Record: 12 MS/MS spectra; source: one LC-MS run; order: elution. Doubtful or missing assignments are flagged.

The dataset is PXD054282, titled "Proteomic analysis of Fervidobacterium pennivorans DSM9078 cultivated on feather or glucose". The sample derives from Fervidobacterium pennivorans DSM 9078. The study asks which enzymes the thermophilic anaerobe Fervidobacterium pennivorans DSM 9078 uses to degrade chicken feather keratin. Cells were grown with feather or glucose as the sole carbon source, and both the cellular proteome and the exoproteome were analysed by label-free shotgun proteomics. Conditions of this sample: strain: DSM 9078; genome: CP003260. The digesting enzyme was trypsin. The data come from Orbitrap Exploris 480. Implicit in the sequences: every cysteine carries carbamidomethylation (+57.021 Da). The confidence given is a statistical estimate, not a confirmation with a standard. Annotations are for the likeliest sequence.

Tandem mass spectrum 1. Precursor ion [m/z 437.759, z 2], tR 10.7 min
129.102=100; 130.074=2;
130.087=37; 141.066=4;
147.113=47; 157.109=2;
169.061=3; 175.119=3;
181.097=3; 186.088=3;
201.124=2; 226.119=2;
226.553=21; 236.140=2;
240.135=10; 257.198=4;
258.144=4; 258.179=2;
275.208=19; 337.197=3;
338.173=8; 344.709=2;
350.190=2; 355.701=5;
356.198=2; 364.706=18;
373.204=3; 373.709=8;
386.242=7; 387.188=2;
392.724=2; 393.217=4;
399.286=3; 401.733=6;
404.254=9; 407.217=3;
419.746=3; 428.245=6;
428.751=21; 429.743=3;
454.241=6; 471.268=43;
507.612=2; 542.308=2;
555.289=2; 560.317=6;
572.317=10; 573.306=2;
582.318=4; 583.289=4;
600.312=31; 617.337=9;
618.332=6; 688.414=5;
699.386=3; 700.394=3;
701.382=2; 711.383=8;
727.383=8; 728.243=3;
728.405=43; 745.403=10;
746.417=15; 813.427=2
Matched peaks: none made
Putative IDs: unidentified

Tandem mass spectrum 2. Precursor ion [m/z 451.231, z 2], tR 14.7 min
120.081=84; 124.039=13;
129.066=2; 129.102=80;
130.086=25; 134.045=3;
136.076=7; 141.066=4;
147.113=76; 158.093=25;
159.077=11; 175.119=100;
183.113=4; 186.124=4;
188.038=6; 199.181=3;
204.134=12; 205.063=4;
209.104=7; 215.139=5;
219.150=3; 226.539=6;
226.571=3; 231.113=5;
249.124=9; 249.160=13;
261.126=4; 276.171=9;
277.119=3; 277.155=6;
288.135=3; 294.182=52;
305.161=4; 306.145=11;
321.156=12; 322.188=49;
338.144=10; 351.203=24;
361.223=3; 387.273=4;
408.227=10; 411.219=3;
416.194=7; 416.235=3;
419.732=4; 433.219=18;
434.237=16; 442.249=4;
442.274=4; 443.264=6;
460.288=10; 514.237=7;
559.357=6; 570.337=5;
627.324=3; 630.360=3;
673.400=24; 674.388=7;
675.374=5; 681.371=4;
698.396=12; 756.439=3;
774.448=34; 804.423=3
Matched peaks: none made
Putative IDs: not identified
Part of the spectrum fits: KTNVVVSR [z=2] - y1 (175.119), b4 (443.264), y4 (460.288), y5 (559.357), y6 (673.400), y7 (774.448)

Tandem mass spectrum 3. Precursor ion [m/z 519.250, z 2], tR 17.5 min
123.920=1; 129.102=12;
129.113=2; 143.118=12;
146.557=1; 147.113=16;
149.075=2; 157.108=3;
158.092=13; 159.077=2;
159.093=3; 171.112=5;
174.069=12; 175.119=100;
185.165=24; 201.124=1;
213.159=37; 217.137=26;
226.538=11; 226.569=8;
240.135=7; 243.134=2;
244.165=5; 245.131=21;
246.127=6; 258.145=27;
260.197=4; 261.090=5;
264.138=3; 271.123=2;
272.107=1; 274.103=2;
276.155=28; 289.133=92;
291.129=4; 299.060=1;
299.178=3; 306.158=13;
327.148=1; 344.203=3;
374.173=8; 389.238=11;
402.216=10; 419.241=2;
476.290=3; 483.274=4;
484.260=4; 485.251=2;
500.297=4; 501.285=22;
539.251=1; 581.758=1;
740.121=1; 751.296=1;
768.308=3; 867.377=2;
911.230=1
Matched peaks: none made
Putative IDs: no confident match

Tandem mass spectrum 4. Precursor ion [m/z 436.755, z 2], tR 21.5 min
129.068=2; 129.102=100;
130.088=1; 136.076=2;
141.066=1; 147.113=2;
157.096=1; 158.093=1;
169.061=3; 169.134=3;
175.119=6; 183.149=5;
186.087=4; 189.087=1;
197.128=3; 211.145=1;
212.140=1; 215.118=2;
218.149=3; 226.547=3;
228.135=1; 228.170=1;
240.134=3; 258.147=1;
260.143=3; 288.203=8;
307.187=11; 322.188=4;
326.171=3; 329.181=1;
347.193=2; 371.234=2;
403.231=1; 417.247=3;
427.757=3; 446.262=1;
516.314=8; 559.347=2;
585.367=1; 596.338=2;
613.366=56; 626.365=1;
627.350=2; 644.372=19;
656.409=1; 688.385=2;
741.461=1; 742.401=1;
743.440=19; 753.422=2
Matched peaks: y1 +R (175.119), y2 +I (288.203), y3 +E (417.247), y4 +V (516.314), y5 +P (613.366), y5^2 (307.187), y6 +K (741.461), y6^2 (371.234), b2 +MK (260.143), y1-NH3 (158.093), y5-NH3 (596.338), internal PVE (326.171)
Putative IDs:
1. MKPVEIR [high]
2. MKPIEVR [very low]
Mods: none; Molecular formula: C38H69N11O10S; Theoretical neutral mass: 871.4950 Da; From protein: Large ribosomal subunit protein uL29 (rpmC, H9UD89)

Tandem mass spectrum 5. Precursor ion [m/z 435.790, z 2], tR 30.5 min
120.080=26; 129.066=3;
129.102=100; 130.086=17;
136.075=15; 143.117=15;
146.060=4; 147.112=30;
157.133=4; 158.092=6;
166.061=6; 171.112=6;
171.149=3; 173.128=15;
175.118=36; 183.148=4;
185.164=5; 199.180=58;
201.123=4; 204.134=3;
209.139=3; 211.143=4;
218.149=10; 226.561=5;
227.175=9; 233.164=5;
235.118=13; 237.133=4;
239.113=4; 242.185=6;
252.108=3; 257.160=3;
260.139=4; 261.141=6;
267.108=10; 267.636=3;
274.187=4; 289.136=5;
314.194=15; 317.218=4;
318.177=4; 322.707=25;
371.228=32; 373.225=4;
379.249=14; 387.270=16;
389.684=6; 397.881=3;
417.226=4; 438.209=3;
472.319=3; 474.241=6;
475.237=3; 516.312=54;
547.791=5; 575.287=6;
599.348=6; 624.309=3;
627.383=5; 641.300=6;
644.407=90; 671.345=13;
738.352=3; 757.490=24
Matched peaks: y1 +R (175.118), y2 +V (274.187), y3 +L (387.270), y4 +E (516.312), y5 +K (644.407), y5^2 (322.707), y6 +L (757.490), y6^2 (379.249), b2 +LL (227.175), y1-NH3 (158.092), y2-NH3 (257.160), y5-NH3 (627.383), y5-NH3^2 (314.194), a2 (199.180), internal LK (242.185), internal LKE (371.228)
Putative IDs:
1. LLKELVR [high]
Mods: none; Molecular formula: C40H75N11O10; Theoretical neutral mass: 869.5698 Da; From protein: Diguanylate cyclase (GGDEF) domain-containing protein (Ferpe_0074, H9U9P3)

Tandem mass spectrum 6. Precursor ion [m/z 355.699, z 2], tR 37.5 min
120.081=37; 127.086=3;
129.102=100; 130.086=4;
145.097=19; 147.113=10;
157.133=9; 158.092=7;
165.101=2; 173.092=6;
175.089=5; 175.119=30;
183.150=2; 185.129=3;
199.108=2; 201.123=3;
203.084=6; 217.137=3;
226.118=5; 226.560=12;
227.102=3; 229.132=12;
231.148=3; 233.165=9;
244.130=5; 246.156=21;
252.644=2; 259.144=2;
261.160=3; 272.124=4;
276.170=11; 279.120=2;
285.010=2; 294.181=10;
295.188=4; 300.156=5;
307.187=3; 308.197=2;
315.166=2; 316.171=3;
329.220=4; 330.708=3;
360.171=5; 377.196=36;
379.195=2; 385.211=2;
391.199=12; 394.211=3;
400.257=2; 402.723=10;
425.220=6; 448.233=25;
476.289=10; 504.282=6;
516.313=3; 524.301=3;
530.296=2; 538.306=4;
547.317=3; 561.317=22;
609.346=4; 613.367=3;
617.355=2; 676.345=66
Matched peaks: none made
Putative IDs: none found
Part of the spectrum fits: IFKDIAMAR [z=3] - y1 (175.119), y2 (246.156), b2 (261.160), y3 (377.196), y4 (448.233), b4 (504.282), y5 (561.317), y6 (676.345)

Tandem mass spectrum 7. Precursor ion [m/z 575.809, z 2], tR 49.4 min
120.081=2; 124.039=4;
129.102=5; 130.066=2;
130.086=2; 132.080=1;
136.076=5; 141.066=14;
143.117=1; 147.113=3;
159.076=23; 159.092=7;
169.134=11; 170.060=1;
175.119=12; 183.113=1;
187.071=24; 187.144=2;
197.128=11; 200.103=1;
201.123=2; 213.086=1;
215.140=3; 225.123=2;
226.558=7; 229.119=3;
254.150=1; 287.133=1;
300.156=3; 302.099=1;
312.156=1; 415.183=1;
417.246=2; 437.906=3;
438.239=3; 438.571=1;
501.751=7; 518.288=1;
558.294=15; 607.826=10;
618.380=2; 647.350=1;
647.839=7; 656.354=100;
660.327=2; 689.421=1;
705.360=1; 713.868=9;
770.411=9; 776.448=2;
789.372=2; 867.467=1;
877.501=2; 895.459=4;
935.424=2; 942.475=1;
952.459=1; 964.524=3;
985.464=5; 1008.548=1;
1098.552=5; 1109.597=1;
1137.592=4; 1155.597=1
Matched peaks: y1 +K (147.113), y6 (618.380), y7 +A (689.421), y8 +S (776.448), y9 +T (877.501), y10 +S (964.524), y1-H2O (129.102), y1-NH3 (130.086), immonium W (159.092)
Putative IDs:
1. WSTSAGISTLK [high]
Mods: none; Molecular formula: C51H83N13O17; Theoretical neutral mass: 1149.6030 Da; From protein: Outer membrane protein/protective antigen OMA87 (Ferpe_1009, H9UC75)
Likely also present: GELDPVIGRENEIER [z=3] - y1 (175.119), b2 (187.071), b3 (300.156), b4 (415.183), y3 (417.246), y5 (660.327), y6 (789.372)

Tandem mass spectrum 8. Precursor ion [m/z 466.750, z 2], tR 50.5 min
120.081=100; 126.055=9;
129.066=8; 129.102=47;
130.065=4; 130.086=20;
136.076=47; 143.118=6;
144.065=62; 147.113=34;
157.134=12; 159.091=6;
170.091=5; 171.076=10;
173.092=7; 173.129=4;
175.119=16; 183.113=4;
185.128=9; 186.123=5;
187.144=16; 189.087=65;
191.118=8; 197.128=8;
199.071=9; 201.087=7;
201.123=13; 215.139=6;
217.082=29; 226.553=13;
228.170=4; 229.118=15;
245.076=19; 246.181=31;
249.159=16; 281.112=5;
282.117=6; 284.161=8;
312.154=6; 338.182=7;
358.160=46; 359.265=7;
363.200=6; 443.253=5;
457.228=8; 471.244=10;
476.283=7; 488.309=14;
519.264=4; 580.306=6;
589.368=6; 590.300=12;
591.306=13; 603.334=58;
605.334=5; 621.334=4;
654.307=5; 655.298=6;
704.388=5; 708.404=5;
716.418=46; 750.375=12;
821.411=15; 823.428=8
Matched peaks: y1 +K (147.113), y2 +V (246.181), y3 +I (359.265), y4 +E (488.309), y5 +D (603.334), y6 +I (716.418), b2 +DT (217.082), y1-H2O (129.102), y1-NH3 (130.086), y2-H2O (228.170), b2-H2O (199.071), b3-H2O (312.154), a2 (189.087), internal IDE (358.160), internal DEIV (457.228), internal IDEI (471.244)
Putative IDs:
1. DTIDEIVK [very high]
Mods: none; Molecular formula: C40H69N9O16; Theoretical neutral mass: 931.4862 Da; From protein: GTPase Der (der, H9UEJ0)

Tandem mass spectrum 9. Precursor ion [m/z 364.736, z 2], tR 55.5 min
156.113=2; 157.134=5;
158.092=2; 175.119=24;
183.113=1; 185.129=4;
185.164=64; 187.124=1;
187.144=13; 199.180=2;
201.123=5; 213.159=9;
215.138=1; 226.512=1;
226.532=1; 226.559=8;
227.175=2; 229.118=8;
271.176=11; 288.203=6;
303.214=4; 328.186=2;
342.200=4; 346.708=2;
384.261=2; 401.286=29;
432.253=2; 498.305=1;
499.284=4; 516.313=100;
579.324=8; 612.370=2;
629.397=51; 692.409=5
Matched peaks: none made
Putative IDs: unassigned

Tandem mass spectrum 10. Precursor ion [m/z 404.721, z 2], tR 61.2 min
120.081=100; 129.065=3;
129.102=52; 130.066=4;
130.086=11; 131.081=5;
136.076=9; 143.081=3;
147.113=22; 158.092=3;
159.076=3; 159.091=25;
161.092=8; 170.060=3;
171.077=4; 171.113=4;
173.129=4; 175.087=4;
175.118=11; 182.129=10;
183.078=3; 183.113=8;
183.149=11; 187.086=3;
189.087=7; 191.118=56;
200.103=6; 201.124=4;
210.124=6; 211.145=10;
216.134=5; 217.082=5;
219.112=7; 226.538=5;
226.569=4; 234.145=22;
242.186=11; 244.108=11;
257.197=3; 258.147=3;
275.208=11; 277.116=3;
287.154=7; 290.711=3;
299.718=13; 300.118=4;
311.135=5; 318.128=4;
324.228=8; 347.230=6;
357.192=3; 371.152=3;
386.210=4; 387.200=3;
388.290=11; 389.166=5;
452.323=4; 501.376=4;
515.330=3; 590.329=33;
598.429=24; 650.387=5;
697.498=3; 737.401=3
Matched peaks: y1 +K (147.113), y2 +S (234.145), y3 +L (347.230), y5 +WG (590.329), y6 +F (737.401), b2 +AF (219.112), y1-H2O (129.102), y1-NH3 (130.086), y2-H2O (216.134), y5-NH3^2 (287.154), a2 (191.118), internal GL (171.113), internal LS-CO (173.129), internal LS-H2O (183.113), internal LS (201.124), internal WG (244.108), internal GLS (258.147), internal WGL (357.192), immonium F (120.081), immonium W (159.091)
Putative IDs:
1. AFWGLSK [low]

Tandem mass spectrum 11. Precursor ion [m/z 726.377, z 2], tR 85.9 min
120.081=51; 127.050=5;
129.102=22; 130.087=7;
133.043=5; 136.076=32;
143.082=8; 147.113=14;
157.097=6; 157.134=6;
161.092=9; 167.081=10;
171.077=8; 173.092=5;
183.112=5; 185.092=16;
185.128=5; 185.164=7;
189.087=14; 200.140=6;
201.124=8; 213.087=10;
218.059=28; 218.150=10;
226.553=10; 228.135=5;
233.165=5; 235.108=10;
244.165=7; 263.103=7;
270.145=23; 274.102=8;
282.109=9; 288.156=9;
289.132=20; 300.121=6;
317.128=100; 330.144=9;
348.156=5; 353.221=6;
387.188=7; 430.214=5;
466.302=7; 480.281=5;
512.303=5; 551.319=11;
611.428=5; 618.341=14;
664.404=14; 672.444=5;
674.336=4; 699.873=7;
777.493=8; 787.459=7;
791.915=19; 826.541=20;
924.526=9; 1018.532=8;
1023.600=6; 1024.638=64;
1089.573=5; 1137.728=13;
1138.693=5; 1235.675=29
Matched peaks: none made
Putative IDs: unknown

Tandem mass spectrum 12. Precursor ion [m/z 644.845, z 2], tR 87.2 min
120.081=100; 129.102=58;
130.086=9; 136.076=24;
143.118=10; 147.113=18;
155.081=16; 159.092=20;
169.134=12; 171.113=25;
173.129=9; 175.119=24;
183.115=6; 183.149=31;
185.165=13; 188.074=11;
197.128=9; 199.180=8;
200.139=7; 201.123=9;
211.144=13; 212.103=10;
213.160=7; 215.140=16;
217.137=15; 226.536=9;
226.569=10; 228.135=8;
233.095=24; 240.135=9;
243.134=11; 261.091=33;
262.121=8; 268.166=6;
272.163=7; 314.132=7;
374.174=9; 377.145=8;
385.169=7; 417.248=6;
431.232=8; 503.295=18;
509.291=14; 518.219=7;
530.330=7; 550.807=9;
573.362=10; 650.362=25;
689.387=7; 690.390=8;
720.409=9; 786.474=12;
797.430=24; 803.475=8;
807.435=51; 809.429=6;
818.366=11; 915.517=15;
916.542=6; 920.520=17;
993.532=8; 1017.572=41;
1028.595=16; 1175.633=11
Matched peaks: y1 +K (147.113), y5 (573.362), y7 +NV (786.474), y8 +E (915.517), y9 +L (1028.595), b2 +ME (261.091), b3 +L (374.174), y1-H2O (129.102), y1-NH3 (130.086), a2 (233.095)
Putative IDs:
1. MELENVAELLK [high]
Mods: none; Molecular formula: C56H97N13O19S; Theoretical neutral mass: 1287.6744 Da; From protein: Transcriptional regulator (Ferpe_0573, H9UB13)